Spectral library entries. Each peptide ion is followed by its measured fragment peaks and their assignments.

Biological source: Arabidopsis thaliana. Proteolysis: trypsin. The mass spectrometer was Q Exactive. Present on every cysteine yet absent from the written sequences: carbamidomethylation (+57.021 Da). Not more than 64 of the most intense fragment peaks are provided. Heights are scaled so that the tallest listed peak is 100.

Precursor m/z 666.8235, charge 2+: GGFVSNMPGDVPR
> 98.097:1.4
> 101.072:8.8
> 102.055:8.7
> 104.054:5.7 <M immonium>
> 110.072:24.3
> 120.081:100.0 <F immonium>
> 129.102:45.6
> 130.086:11.1
> 133.043:11.2
> 136.076:19.4
> 143.118:3.4
> 147.113:21.4
> 157.133:4.5
> 159.091:1.3
> 159.113:13.8 <int VS-CO>
> 171.114:2.9
> 172.071:3.4
> 173.129:23.2
> 175.120:26.4 <y1>
> 183.187:3.0
> 185.128:2.9
> 185.166:1.3
> 187.108:14.4 <int VS>
> 187.145:7.8
> 201.124:10.9
> 202.082:2.7 <int SN>
> 211.180:4.7
> 215.139:5.8
> 217.136:8.1
> 219.149:1.5
> 226.119:1.5
> 229.100:5.6 <int MP>
> 255.145:5.9 <y2-NH3>
> 261.157:1.6
> 262.118:23.3 <b3>
> 270.109:5.2 <int PGD>
> 272.172:15.4 <y2>
> 290.150:2.9
> 300.192:5.2
> 322.186:3.1
> 333.195:1.3
> 359.030:5.2
> 371.240:26.2 <y3>
> 406.205:4.4
> 640.342:53.1 <y6>
> 771.381:5.8 <y7>
> 852.466:5.1
> 857.525:4.4
> 885.420:8.6 <y8>
> 886.434:1.4
> 942.454:4.6
> 972.460:32.0 <y9>
> 1094.465:1.3
Confidence: 99%

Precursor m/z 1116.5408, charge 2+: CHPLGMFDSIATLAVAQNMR
> 175.119:13.6 <y1>
> 183.149:10.8 <int PL-CO>
> 207.088:4.5
> 211.144:3.4 <int PL>
> 225.081:1.8
> 253.076:17.9
> 268.166:18.2 <int PLG>
> 270.102:13.5 <a2>
> 281.071:39.7
> 298.097:100.0 <b2>
> 395.148:11.2 <b3>
> 399.207:1.7 <int PLGM>
> 565.250:4.0 <b5>
> 619.302:11.9 <y5>
> 661.302:9.1 <int PLGMFD>
> 718.368:7.0 <y6>
> 789.403:15.0 <y7>
> 850.006:6.4
> 902.501:7.9 <y8>
> 1003.531:17.5 <y9>
> 1004.547:4.5
> 1074.571:32.2 <y10>
> 1187.660:6.0 <y11>
> 1188.646:3.5
> 1258.636:1.7
> 1274.696:37.0 <y12>
> 1389.725:17.9 <y13>
> 1536.792:22.5 <y14>
> 1538.812:6.4
> 1667.813:3.9 <y15>
> 1668.823:7.0 <y15 13C>
> 1724.853:27.1 <y16>
> 1837.947:4.7 <y17>
> 1838.949:6.7 <y17 13C>
> 1918.001:3.9
> 1918.971:1.7
> 1934.994:55.9 <y18>
> 1935.992:73.0 <y18 13C>
Confidence: 99%